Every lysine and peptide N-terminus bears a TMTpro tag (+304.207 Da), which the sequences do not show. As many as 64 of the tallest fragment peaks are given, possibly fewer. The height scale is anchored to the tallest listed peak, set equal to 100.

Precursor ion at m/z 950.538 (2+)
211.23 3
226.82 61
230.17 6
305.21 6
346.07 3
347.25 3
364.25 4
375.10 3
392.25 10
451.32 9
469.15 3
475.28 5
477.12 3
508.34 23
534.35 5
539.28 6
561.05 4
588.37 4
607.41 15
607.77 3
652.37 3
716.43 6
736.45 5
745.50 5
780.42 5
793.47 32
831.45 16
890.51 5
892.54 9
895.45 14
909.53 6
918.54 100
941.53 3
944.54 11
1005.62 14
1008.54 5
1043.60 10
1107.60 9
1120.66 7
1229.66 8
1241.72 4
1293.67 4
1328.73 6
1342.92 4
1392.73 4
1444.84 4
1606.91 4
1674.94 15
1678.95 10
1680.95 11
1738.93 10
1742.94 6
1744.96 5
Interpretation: SM[+15.9949]IQDLVGEVGK, 0.99
Modified residues: oxidation on M2
Formula: C70[13C]14H144N16[15N]4O26S
Monoisotopic mass: 1899.0632 Da
Backbone bonds with an ion: 11 of 11
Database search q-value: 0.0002
Source protein: Acetylornithine/succinyldiaminopimelate aminotransferase (argD, Q6MRF9)
Location: 17-28
Taxon: Bdellovibrio bacteriovorus
Neutral mass: 1899.061 Da
Peaks accounted for: 451.32 (y1) | 508.34 (y2) | 607.41 (y3) | 736.45 (y4) | 793.47 (y5) | 892.54 (y6) | 1005.62 (y7) | 1120.66 (y8) | 392.25 (b1) | 539.28 (b2) | 652.37 (b3) | 780.42 (b4) | 895.45 (b5) | 1008.54 (b6) | 1107.60 (b7) | 1293.67 (b9) | 1392.73 (b10) | 1444.84 (y11-CH4SO) | 475.28 (b2-CH4SO) | 588.37 (b3-CH4SO) | 716.43 (b4-CH4SO) | 831.45 (b5-CH4SO) | 944.54 (b6-CH4SO) | 1043.60 (b7-CH4SO) | 1229.66 (b9-CH4SO) | 1328.73 (b10-CH4SO) | 364.25 (a1) | 918.54 (p-CH4SO^2+) | 941.53 (p-H2O^2+) | 305.21 (intact tag)

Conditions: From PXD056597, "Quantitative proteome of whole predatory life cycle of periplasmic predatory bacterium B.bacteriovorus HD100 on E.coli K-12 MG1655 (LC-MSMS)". The origin of the sample is Bdellovibrio bacteriovorus HD100. Cell pellets boiled in SDS/DTT, SP3 cleanup, trypsin digestion, TMTpro 18-plex labelling with pooled reference, high-pH reversed-phase prefractionation into 9 pools, nano-LC C18 DDA on Orbitrap with HCD. Sample details: strain: HD100 and K-12 MG1655; material: cell pellet; genotype: wild type; medium: Ca/HEPES buffer. Proteolytic enzyme: trypsin. Acquisition instrument: Orbitrap Fusion Lumos.